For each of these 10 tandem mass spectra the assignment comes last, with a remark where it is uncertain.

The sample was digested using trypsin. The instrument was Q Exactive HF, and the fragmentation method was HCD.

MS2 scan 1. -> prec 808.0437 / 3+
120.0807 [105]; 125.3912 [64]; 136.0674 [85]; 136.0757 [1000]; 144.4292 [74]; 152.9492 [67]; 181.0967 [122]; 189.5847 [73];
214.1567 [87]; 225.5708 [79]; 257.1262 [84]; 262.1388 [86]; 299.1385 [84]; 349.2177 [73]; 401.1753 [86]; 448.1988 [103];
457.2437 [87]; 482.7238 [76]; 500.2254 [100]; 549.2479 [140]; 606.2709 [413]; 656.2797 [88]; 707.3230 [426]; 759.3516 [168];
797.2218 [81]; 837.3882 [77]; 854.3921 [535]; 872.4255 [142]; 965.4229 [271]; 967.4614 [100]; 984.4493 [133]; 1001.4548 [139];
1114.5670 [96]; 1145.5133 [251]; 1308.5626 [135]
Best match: LSQQGMNLELYYQFTGTDADK
Reliability: 99%
Elemental formula: C106H160N26O37S | Explained intensity: 77%
Fragment matches: imm Y (136.0757), y8+ (854.3921), y7+ (707.3230), y6+ (606.2709), y9-NH3+ (965.4229), y10+ (1145.5133), b7+ (759.3516), b8+ (872.4255), y5+ (549.2479), b9+ (1001.4548), y11+ (1308.5626), b9-NH3+ (984.4493), imm F (120.0807), y4+ (448.1988), b10+ (1114.5670), b4+ (457.2437), y2+ (262.1388), internal SQQG (401.1753), y9-H2O++ (482.7238)

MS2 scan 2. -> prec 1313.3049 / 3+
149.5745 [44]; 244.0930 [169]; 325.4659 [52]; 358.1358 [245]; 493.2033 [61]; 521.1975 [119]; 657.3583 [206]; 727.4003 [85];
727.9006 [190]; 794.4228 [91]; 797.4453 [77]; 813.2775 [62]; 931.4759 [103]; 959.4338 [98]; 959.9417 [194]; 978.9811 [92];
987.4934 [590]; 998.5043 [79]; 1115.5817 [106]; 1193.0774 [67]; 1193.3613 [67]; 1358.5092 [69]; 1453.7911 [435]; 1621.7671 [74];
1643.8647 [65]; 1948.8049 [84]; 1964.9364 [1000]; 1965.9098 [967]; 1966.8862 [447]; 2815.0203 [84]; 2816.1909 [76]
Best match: unidentified

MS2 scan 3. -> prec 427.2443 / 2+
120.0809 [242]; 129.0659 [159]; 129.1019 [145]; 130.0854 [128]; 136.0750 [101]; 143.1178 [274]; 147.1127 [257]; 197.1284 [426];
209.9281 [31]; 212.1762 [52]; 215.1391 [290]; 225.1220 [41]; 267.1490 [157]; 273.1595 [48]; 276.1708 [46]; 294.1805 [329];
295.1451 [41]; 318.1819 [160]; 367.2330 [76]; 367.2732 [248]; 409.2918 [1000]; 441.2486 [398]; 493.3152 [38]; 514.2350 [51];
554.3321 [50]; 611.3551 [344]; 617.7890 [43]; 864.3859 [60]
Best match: EIGIFFK
Reliability: 95%
Elemental formula: C43H64N8O10 | Explained intensity: 46%
Fragment matches: y3+ (441.2486), y5+ (611.3551), y2+ (294.1805), a2+ (215.1391), y1+ (147.1127), imm F (120.0809), internal GIF (318.1819), y1-H2O+ (129.1019), y1-NH3+ (130.0854), y4+ (554.3321), y2-H2O+ (276.1708), b2-H2O+ (225.1220)

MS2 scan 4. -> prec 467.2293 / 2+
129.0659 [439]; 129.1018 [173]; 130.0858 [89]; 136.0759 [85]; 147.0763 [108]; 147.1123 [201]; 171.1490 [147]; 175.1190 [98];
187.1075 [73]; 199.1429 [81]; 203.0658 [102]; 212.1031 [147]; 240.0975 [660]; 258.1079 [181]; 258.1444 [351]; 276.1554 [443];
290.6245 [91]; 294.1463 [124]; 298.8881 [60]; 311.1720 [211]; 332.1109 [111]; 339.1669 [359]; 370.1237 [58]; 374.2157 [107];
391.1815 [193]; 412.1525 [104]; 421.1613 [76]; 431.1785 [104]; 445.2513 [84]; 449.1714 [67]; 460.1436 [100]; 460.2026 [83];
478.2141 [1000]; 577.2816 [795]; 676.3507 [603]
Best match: EQVVSDEK
Reliability: 99%
Elemental formula: C38H64N10O17 | Explained intensity: 75%
Fragment matches: y4+ (478.2141), y5+ (577.2816), b2-H2O+ (240.0975), y6+ (676.3507), y2+ (276.1554), b3-H2O+ (339.1669), y2-H2O+ (258.1444), y1+ (147.1123), y3+ (391.1815), b2+ (258.1079), y1-H2O+ (129.1018), internal VV-CO (171.1490), internal SDE (332.1109), internal VSDE (431.1785), internal SD (203.0658), y1-NH3+ (130.0858), y4-H2O+ (460.2026), internal VV (199.1429), internal VS (187.1075)

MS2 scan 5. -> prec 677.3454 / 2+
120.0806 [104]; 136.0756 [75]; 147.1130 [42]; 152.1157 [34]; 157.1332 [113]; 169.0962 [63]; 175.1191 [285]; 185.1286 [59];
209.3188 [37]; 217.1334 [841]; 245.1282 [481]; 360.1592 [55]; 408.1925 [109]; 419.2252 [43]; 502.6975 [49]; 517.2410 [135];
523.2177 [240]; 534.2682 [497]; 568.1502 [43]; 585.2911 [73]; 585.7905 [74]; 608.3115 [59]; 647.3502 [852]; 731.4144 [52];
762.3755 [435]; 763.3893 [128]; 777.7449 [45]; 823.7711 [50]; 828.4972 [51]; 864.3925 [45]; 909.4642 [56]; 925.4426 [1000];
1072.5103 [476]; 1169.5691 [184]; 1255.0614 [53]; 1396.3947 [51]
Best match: LAPFYDLPFDR
Reliability: 99%
Elemental formula: C66H92N14O17 | Explained intensity: 87%
Fragment matches: y7+ (925.4426), y5+ (647.3502), internal PF-CO (217.1334), y4+ (534.2682), internal PF (245.1282), y8+ (1072.5103), y6+ (762.3755), y1+ (175.1191), internal PFYD (523.2177), y9+ (1169.5691), y4-NH3+ (517.2410), a2+ (157.1332), internal PFY (408.1925), imm F (120.0806), imm Y (136.0756), y9++ 13C (585.7905), y9++ (585.2911), internal AP (169.0962), b2+ (185.1286)

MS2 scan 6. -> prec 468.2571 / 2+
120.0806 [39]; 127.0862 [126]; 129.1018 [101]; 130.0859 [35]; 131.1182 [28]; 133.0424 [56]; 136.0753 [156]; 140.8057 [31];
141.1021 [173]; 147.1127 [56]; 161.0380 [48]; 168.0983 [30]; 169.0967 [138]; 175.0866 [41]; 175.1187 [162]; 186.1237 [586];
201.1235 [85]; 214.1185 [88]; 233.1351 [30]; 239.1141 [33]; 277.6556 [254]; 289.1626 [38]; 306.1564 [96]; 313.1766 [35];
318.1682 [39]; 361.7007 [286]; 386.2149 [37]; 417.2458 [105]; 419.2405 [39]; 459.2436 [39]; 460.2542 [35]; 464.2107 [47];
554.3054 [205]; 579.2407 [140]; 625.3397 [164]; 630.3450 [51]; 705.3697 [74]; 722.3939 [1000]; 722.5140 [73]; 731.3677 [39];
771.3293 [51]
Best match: NVPAHIER
Reliability: 85%
Other candidates: something else, probability 15%
Elemental formula: C40H66N14O12 | Explained intensity: 70%
Fragment matches: y6+ (722.3939), a2+ (186.1237), y6++ (361.7007), y4++ (277.6556), y4+ (554.3054), internal PA-CO (141.1021), y5+ (625.3397), y1+ (175.1187), internal PA (169.0967), y3+ (417.2458), internal PAH (306.1564), b2+ (214.1185), y6-NH3+ (705.3697), internal PAHI (419.2405), y5++ (313.1766)

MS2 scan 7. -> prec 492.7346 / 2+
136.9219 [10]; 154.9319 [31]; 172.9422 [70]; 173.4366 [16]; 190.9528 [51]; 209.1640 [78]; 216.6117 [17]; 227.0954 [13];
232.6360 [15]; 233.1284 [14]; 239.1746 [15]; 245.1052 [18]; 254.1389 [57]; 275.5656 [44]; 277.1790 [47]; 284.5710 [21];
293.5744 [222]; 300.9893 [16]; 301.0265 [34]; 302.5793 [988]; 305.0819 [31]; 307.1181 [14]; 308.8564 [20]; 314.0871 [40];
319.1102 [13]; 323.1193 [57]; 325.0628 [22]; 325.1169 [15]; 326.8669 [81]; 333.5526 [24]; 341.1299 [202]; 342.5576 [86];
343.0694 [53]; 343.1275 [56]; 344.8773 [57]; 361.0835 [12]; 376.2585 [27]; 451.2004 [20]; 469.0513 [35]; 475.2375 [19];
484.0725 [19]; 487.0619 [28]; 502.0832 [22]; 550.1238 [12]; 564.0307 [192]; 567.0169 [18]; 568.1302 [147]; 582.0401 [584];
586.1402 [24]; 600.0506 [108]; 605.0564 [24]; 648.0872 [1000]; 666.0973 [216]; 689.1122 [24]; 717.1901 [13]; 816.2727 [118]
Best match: no reliable match

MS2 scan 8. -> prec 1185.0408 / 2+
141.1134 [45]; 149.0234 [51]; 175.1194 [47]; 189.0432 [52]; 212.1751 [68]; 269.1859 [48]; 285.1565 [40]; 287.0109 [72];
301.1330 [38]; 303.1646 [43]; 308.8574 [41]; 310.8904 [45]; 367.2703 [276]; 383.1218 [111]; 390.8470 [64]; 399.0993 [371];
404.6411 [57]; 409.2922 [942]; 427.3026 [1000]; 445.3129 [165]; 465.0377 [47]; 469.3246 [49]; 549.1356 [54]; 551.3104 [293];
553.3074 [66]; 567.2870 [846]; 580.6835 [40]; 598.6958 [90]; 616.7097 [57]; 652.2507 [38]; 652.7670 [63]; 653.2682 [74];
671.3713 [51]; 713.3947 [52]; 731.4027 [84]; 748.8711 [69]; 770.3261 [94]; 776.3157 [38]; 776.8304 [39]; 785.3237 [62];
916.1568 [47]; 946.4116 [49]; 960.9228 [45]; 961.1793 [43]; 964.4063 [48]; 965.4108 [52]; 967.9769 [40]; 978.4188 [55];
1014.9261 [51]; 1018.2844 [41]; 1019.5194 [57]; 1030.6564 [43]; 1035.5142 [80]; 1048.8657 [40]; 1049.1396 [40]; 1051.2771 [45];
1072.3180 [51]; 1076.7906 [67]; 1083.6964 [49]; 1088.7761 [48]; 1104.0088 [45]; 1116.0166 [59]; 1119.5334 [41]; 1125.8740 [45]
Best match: no peptide assigned

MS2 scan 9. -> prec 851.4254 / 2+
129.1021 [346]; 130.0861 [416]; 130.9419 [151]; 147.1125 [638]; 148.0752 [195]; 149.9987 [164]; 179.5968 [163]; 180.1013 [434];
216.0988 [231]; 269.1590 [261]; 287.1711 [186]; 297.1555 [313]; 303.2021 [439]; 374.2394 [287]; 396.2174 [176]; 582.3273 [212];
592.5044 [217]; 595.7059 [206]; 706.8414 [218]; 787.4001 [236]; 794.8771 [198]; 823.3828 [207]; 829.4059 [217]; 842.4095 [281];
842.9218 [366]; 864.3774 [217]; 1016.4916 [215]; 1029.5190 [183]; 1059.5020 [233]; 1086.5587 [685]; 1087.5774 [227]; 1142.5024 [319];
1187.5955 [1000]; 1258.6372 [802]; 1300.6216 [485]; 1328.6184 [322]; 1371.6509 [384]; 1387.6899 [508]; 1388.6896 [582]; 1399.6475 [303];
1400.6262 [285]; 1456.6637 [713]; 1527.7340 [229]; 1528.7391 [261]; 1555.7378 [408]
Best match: unknown

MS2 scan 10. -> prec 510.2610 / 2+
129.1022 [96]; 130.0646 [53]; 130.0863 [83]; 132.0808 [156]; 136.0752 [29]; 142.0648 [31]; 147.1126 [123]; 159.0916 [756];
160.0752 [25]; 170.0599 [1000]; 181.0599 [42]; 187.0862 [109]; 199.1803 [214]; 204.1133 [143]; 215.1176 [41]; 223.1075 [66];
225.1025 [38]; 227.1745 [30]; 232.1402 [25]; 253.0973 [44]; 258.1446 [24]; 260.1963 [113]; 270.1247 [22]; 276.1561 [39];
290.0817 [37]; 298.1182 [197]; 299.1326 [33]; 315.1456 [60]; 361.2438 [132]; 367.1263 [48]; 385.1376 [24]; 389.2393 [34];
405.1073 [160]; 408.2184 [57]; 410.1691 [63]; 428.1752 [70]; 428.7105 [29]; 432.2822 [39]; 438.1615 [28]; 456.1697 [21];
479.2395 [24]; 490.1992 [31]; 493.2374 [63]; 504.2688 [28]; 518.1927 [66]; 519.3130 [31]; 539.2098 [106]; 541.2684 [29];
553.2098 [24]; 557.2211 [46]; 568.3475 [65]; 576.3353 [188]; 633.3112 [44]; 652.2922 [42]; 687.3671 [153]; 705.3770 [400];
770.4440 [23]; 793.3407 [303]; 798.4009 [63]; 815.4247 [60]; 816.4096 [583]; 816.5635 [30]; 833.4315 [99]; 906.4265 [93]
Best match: IIC(+57.02)EDIEK
Reliability: 90%
Elemental formula: C43H74N10O16S | Explained intensity: 16%
Fragment matches: y6+ (793.3407), a2+ (199.1803), y1+ (147.1126), y1-H2O+ (129.1022), y7+ (906.4265), y1-NH3+ (130.0863), y5+ (633.3112), y2+ (276.1561), y3+ (389.2393), b2+ (227.1745), y4+ (504.2688), y2-H2O+ (258.1446)
Apparently also in the isolation window: WQEGSATLK, 2+, precursor 510.26. Ions: y2+ (260.1963), b2+ (315.1456), y3+ (361.2438), y4+ (432.2822), y5+ (519.3130), y6+ (576.3353), y7+ (705.3770)